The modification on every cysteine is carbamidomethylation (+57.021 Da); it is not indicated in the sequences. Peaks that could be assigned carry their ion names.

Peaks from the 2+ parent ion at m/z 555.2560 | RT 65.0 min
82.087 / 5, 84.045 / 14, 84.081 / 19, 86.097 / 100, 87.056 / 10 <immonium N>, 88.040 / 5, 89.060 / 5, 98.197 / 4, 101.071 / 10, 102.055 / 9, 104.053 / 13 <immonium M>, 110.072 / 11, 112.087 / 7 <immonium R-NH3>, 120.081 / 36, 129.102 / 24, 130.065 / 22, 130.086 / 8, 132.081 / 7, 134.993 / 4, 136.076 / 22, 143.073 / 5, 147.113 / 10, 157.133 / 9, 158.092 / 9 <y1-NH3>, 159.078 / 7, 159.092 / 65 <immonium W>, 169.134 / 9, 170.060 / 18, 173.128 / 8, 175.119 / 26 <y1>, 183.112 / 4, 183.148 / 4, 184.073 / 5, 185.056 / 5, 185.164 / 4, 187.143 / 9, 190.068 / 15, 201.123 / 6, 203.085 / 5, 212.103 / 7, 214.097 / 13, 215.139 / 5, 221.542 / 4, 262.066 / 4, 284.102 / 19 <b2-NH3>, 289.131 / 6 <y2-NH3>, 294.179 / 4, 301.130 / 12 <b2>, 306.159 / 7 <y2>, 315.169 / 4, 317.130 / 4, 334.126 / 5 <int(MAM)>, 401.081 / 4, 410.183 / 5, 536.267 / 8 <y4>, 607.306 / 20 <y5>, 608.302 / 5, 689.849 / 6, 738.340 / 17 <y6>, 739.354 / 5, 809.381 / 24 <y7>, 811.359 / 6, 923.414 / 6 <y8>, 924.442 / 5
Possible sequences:
1. WNAMAMVMR, 99%
Modifications: none
Chemical formula: C47H76N14O11S3
Mass error: -0.5 ppm
Intensity explained: 33%
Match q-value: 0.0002
Order not shown by the fragments: M6-V7

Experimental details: Enzymatic digestion was performed using trypsin. Peptides were fragmented with HCD and the spectra were recorded on Q Exactive.